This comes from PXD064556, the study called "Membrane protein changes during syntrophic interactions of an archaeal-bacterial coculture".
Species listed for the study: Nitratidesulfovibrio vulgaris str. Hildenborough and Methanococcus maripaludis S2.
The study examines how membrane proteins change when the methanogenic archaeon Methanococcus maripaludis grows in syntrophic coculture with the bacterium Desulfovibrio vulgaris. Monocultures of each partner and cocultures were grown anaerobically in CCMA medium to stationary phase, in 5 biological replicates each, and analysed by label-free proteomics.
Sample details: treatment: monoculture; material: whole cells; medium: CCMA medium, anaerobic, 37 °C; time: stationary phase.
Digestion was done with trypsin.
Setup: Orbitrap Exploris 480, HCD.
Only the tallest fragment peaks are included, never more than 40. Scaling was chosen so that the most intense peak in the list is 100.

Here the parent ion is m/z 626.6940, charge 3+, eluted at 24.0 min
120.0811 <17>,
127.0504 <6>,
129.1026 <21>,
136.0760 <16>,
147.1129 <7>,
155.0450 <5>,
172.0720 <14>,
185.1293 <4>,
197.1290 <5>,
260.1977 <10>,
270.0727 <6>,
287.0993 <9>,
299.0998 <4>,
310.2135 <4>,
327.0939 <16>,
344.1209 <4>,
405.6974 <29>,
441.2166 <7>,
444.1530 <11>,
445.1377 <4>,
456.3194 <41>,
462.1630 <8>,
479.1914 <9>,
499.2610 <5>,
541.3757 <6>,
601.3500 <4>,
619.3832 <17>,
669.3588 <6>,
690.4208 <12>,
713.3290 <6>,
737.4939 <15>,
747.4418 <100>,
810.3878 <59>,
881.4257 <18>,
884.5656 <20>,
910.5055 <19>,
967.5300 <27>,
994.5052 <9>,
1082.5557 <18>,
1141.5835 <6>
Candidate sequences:
1) KVIVTPVFLAPGNHTER, strong, 90%
Elemental formula: C86H140N24O23
Theoretical neutral mass: 1877.0523 Da
Precursor error: +4.2 ppm
Explained intensity: 33%
Bond coverage: 6 of 16
Taxon: Methanococcus maripaludis
Measured neutral mass: 1877.060 Da
Order taken from the database: K1-T5, P6-V7, G12-R17
Peak annotations:
- y6, 713.3290
- y7, 810.3878
- y7^2, 405.6974
- y8, 881.4257
- y8^2, 441.2166
- y9, 994.5052
- y10, 1141.5835
- y12^2, 669.3588
- b5, 541.3757
- b7, 737.4939
- b8, 884.5656
- imm(F), 120.0811
Likely also present: GNDGYGAYPVLK, charge 2, m/z 627.31; its peaks: y1 147.1129, b2 172.0720, y2 260.1977, b3 287.0993, b4 344.1209, y4 456.3194, y5 619.3832, y6 690.4208, y7 747.4418, y8 910.5055, y9 967.5300, y10 1082.5557